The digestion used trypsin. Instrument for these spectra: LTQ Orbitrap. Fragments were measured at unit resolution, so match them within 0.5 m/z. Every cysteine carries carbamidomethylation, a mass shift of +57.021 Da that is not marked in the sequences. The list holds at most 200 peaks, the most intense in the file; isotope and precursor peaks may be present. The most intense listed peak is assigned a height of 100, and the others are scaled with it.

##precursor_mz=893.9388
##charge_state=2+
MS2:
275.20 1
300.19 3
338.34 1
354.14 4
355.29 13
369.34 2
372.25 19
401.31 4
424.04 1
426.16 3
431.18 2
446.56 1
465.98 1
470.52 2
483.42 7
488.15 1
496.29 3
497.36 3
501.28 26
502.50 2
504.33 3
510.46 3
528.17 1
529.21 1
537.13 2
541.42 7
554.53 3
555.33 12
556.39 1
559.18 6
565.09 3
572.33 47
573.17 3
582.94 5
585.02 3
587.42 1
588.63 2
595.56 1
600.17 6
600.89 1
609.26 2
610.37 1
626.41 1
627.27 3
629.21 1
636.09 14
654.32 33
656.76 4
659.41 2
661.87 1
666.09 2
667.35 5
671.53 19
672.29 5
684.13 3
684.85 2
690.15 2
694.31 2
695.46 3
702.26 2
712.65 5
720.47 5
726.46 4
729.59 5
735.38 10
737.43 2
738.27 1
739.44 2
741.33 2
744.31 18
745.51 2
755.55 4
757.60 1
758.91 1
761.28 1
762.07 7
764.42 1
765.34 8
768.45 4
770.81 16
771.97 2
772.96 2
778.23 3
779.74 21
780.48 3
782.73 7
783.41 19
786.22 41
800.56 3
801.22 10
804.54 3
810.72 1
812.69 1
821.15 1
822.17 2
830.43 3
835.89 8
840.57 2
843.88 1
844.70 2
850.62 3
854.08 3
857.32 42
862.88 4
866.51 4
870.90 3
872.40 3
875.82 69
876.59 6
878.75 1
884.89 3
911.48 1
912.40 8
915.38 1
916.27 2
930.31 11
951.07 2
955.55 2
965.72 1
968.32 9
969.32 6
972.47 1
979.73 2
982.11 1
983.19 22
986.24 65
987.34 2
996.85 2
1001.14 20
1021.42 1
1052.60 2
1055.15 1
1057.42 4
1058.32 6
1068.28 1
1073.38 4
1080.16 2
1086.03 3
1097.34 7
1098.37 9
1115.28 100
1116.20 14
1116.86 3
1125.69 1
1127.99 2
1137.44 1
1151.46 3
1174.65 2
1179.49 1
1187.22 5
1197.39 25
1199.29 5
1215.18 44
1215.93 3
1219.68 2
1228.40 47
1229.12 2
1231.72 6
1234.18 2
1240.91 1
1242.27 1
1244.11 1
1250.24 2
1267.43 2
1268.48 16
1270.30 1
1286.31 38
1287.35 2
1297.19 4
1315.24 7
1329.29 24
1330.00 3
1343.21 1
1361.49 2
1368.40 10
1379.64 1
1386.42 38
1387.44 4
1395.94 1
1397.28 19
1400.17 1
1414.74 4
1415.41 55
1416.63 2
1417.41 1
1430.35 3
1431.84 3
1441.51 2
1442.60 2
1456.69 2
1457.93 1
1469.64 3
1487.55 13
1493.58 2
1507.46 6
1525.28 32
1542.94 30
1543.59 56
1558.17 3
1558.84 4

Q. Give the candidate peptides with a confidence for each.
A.
  VEATGTLEEADVAEQPK, 0.99

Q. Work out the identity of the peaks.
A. [(372.25, "y3 +QPK"), (501.28, "y4 +E"), (572.33, "y5 +A"), (786.22, "y7 +DV"), (857.32, "y8 +A"), (986.24, "y9 +E"), (1115.28, "y10 +E"), (1228.40, "y11 +L"), (1329.29, "y12 +T"), (1386.42, "y13 +G"), (1487.55, "y14 +T"), (744.31, "y14^2"), (779.74, "y15^2 +A"), (559.18, "b6"), (801.22, "b8 +LE"), (930.31, "b9 +E"), (1001.14, "b10 +A"), (1215.18, "b12 +DV"), (1286.31, "b13 +A"), (1415.41, "b14 +E"), (1543.59, "b15 +Q"), (968.32, "y9-H2O"), (1097.34, "y10-H2O"), (1368.40, "y13-H2O"), (735.38, "y14-H2O^2"), (770.81, "y15-H2O^2"), (983.19, "b10-H2O"), (1197.39, "b12-H2O"), (1268.48, "b13-H2O"), (1397.28, "b14-H2O"), (1098.37, "b11-H2O or y10-NH3"), (573.17, "y5 M+1"), (987.34, "y9 M+1"), (1287.35, "b13 M+1")]

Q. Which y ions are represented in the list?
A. y3, y4, y5, y7, y8, y9, y10, y11, y12, y13, y14 and y15.

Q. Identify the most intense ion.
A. m/z 1115.28 is due to y10, that is, the last 10 residues (EEADVAEQPK), charge 1+.